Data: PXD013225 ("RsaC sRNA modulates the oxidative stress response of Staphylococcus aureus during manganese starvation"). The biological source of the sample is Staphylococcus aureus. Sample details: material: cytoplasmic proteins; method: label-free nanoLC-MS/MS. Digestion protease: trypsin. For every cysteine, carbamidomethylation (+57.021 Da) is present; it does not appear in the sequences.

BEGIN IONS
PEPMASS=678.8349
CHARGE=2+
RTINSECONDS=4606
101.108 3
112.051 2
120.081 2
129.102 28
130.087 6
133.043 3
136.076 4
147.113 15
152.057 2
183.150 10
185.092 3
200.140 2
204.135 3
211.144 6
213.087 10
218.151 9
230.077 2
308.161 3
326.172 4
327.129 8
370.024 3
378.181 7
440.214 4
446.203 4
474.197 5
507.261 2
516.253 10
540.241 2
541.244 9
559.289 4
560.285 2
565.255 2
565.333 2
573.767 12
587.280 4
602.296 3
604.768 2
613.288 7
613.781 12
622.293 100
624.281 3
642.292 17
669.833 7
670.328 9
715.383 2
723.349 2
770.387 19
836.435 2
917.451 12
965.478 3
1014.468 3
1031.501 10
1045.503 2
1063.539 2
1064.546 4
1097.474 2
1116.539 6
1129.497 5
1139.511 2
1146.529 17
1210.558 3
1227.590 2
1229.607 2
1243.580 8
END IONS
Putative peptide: LPDNFKTYCAK (0.99)
Modifications: only the fixed ones
Monoisotopic mass: 1355.6544 Da
Intensity explained: 89%
Backbone bonds with an ion: 10 of 10
From protein: Formate acetyltransferase (pflB, Q99WZ7)
Residues: 375-385
Species: Staphylococcus aureus
Observed mass: 1355.655 Da
Residues the ladder does not order: none
Ion assignments:
622.29 y10²⁺
129.10 y1-H2O
770.39 y6
1146.53 y9
642.29 y5
147.11 y1
917.45 y7
573.77 y9²⁺
613.78 y10-NH3²⁺
516.25 y8²⁺
1031.50 y8
183.15 a2
213.09 internal PD
218.15 y2
541.24 y4
670.33 precursor-NH3²⁺
1243.58 y10
327.13 internal PDN
378.18 y3
669.83 precursor-H2O²⁺
613.29 y10-H2O²⁺
130.09 y1-NH3
211.14 b2
1129.50 y9-NH3
474.20 internal PDNF
136.08 imm(Y)
326.17 b3
559.29 a5
587.28 b5
440.21 b4
1014.47 y8-NH3
624.28 y5-H2O
308.16 b3-H2O
602.30 internal PDNFK
101.11 imm(K)
1210.56 b10
133.04 imm(C(cam))
185.09 internal PD-CO
230.08 internal DN
120.08 imm(F)
1139.51 b9
565.26 y9-NH3²⁺
715.38 b6
200.14 y2-H2O